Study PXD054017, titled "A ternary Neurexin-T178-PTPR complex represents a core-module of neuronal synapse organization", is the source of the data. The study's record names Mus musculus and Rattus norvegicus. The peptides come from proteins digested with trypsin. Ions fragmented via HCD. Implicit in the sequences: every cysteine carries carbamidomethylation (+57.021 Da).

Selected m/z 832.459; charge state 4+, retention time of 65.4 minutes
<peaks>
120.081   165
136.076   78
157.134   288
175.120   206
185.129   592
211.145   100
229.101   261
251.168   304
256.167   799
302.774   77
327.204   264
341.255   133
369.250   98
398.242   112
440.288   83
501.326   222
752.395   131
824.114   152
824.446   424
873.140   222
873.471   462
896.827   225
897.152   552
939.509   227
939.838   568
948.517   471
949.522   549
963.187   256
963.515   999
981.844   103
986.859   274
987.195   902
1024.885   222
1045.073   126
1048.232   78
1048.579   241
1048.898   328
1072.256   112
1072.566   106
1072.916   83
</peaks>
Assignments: y26³⁺ 13C (987.20) | b3 (256.17) | b2 (185.13) | y24³⁺ 13C (939.84) | y22³⁺ 13C (873.47) | y21³⁺ 13C (824.45) | y4²⁺ (251.17) | a2 (157.13) | y26³⁺ (986.86) | internal AALA (327.20) | y25³⁺ (963.19) | y24³⁺ (939.51) | y23³⁺ (896.83) | y22³⁺ (873.14) | y4 (501.33) | y1 (175.12) | immonium F (120.08) | y21³⁺ (824.11) | a4 (341.26) | b4 (369.25) | b5 (440.29) | y28³⁺ (1048.23)
Proposed sequence: LAALAAQAFPERPHENAQLELVLEVDGLRR
How sure: 0.90
Mods: none; Molecular formula: C147H240N44O44; Bonds covered: 10 of 29; Stretches of unproven order: L1-A2, P10-D26, G27-R29